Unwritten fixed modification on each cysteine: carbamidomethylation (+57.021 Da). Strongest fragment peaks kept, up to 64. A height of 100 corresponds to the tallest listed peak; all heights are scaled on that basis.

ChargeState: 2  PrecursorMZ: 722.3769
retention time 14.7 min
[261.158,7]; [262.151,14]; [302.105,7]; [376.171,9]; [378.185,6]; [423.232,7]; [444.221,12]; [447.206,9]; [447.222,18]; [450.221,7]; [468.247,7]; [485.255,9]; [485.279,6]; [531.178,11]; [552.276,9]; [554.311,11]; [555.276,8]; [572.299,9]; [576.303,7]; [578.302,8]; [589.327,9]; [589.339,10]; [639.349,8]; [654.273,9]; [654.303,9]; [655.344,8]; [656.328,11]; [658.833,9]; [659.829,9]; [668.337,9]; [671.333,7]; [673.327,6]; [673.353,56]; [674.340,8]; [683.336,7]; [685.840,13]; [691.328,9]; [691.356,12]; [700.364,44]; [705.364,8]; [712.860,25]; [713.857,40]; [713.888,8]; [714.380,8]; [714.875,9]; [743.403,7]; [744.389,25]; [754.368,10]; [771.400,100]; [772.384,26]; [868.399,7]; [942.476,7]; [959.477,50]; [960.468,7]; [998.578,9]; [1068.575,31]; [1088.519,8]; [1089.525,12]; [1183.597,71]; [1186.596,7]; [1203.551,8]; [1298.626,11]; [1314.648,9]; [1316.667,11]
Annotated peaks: none
Best hit: no confident match
Precursor neutral mass: 1442.739 Da

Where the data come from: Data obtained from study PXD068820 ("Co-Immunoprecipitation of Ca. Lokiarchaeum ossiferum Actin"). The biological source of the sample is Candidatus Lokiarchaeum ossiferum. Recorded for this sample: material: formaldehyde-crosslinked cell lysate; treatment: IgG beads (control); extract: immunoprecipitation, on-bead digest. Digest: trypsin. Data acquired on timsTOF HT.